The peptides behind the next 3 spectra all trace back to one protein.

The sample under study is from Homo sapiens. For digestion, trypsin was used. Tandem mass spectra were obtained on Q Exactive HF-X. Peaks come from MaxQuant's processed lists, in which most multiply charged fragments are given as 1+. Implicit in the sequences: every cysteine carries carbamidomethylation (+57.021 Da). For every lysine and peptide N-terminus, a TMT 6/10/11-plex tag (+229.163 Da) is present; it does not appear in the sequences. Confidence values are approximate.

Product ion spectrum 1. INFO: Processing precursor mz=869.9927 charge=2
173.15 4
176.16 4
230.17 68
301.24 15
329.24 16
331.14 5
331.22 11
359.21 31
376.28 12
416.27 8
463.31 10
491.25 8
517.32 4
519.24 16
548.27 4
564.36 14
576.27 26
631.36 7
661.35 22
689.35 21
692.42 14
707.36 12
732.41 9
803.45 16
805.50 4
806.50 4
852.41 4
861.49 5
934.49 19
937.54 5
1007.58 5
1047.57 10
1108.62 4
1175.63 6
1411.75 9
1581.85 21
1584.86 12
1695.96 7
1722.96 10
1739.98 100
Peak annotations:
y1: 376.28
y2: 463.31
y3: 564.36
y4: 692.42
y5: 805.50
y7: 1007.58
y8: 1108.62
b1: 329.24
b2: 416.27
b3: 517.32
b4: 631.36
b5: 732.41
b6: 803.45
b7: 934.49
b8: 1047.57
b9: 1175.63
a1: 301.24
intact tag: 230.17
y5 isotope: 806.50
Match: VSTNTAMIQTSK, 0.99

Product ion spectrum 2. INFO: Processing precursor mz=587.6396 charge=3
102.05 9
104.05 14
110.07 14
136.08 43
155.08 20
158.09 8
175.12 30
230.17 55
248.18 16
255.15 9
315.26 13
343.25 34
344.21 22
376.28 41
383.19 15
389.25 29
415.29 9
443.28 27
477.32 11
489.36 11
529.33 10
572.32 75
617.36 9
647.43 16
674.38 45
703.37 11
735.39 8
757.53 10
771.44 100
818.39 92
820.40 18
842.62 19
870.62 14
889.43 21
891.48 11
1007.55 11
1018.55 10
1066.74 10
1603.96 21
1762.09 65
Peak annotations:
y1: 175.12
y3: 389.25
y5: 617.36
y6: 674.38
y7: 771.44
b1: 344.21
b2: 443.28
b3: 572.32
b4: 703.37
b5: 818.39
b6: 889.43
y1-NH3: 158.09
a2: 415.29
internal-PG: 155.08
internal-PGID: 383.19
immonium E: 102.05
immonium M: 104.05
intact tag: 230.17
Match: NVEMDATPGIDLTR, 0.99

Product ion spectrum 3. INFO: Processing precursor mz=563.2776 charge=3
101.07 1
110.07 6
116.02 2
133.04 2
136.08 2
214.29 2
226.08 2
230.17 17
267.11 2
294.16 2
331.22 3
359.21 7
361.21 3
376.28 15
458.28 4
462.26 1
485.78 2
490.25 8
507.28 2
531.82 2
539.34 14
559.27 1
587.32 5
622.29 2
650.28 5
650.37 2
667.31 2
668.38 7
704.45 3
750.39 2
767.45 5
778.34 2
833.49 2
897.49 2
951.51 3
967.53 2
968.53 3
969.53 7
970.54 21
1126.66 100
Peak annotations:
y1: 376.28
y2: 539.34
y3: 668.38
b1: 361.21
b2: 490.25
b3: 650.28
b4: 778.34
y3-H2O: 650.37
a2: 462.26
a3: 622.29
immonium Q: 101.07
immonium C(cam): 133.04
immonium Y: 136.08
intact tag: 230.17
Match: MECQNQEYK, 0.99

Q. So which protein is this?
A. Keratin, type I cytoskeletal 13 (KRT13, P13646).

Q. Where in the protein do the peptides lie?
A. NVEMDATPGIDLTR (259-272), VSTNTAMIQTSK (307-318), MECQNQEYK (381-389).

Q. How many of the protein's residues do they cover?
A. In residues: 35 of 458, or 8%.